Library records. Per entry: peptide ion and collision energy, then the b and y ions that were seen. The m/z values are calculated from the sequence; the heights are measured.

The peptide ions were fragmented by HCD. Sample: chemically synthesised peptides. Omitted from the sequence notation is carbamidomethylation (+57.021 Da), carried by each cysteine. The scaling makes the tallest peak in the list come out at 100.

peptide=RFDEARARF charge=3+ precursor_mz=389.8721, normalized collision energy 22
<peaks>
548.246,47 [b4]
506.254,3 [y8++]
419.204,25 [b3]
393.224,4 [y3]
388.196,2 [b6++]
375.206,38 [y6++]
310.685,100 [y5++]
</peaks>

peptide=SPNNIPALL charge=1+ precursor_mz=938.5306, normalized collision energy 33
<peaks>
807.436,3 [b8]
694.352,4 [b7]
623.315,1 [b6]
526.262,51 [b5]
413.276,28 [y4]
413.178,100 [b4]
316.223,1 [y3]
299.135,6 [b3]
245.186,9 [y2]
185.092,7 [b2]
</peaks>

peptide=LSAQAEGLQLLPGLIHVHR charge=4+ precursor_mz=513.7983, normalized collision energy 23
<peaks>
1011.547,6 [b10]
928.548,4 [y8]
898.463,10 [b9]
826.983,2 [y15++]
770.404,5 [b8]
726.944,2 [y13++]
661.389,2 [y5]
657.320,13 [b7]
641.891,14 [y11++]
600.299,3 [b6]
577.861,26 [y10++]
548.305,3 [y4]
521.319,23 [y9++]
471.256,2 [b5]
464.777,100 [y8++]
428.263,3 [y11+++]
416.251,3 [y7++]
411.246,1 [y3]
400.219,3 [b4]
347.882,2 [y9+++]
312.178,2 [y2]
310.187,6 [y8+++]
201.123,2 [b2]
175.119,1 [y1]
</peaks>

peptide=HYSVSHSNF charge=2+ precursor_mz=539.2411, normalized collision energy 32
<peaks>
940.416,31 [y8]
777.353,46 [y7]
711.321,12 [b6]
690.321,8 [y6]
591.252,17 [y5]
574.262,52 [b5]
504.220,21 [y4]
487.230,8 [b4]
456.702,32 [b8++]
399.680,53 [b7++]
388.162,14 [b3]
367.161,8 [y3]
356.164,48 [b6++]
301.130,100 [b2]
280.129,12 [y2]
166.086,21 [y1]
</peaks>

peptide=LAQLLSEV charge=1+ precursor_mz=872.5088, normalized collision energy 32
<peaks>
755.430,1 [b7]
626.387,3 [b6]
560.329,1 [y5]
539.355,9 [b5]
447.245,2 [y4]
426.271,44 [b4]
334.161,4 [y3]
313.187,100 [b3]
247.129,2 [y2]
185.128,9 [b2]
</peaks>

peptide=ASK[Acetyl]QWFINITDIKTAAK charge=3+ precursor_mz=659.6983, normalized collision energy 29
<peaks>
1334.768,6 [y12]
1187.699,23 [y11]
1074.615,56 [y10]
960.572,26 [y9]
910.009,7 [y15++]
847.488,100 [y8]
824.956,27 [y14++]
790.388,21 [b6]
760.927,40 [y13++]
746.441,26 [y7]
667.888,26 [y12++]
643.320,23 [b5]
631.414,16 [y6]
594.353,23 [y11++]
537.811,21 [y10++]
518.330,8 [y5]
457.241,15 [b4]
424.248,7 [y8++]
390.235,16 [y4]
329.182,26 [b3]
316.211,5 [y6++]
289.187,5 [y3]
218.150,4 [y2]
159.076,14 [b2]
147.113,21 [y1]
</peaks>